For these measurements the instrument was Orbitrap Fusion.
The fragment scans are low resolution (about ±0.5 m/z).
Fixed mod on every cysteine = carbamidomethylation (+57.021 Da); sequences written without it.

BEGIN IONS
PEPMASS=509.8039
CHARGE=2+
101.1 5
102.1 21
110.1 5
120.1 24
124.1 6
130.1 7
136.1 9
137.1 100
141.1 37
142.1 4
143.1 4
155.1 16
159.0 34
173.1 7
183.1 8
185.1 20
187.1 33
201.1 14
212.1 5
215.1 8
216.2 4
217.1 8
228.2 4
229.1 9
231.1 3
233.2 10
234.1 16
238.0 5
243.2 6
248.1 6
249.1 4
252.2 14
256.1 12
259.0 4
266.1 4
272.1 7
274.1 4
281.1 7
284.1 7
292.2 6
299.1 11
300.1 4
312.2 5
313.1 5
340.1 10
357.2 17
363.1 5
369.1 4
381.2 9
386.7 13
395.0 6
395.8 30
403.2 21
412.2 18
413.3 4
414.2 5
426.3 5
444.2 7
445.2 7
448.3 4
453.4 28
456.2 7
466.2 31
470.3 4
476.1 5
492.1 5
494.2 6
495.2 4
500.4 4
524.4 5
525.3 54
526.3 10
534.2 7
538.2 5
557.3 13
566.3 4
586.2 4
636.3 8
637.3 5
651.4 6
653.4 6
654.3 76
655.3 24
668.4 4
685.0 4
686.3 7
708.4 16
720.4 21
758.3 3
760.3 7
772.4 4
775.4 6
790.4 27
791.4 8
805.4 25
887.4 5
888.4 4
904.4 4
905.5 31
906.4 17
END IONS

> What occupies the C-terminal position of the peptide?
Arginine, written R.

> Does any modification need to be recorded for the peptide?
Yes. The peptide carries the following: a heavy SILAC label on K3 and a heavy SILAC label on R8.

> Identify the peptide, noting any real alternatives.
IDK[Label:13C(6)15N(2)]ELINR[Label:13C(6)15N(4)] (0.99)

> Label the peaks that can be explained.
654.3 -> y5 | 525.3 -> y4 | 905.5 -> y7 | 395.8 -> y6²⁺ | 453.4 -> y7²⁺ | 790.4 -> y6 | 655.3 -> y5 13C | 720.4 -> b6 | 185.1 -> y1 | 412.2 -> y3 | 906.4 -> y7 13C | 201.1 -> a2 | 299.1 -> y2 | 526.3 -> y4 13C | 229.1 -> b2 | 636.3 -> y5-H2O | 791.4 -> y6 13C | 281.1 -> y2-H2O | 494.2 -> b4 | 476.1 -> b4-H2O | 413.3 -> y3 13C

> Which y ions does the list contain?
y1, y2, y3, y4, y5, y6 and y7.

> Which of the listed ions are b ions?
b2, b4 and b6.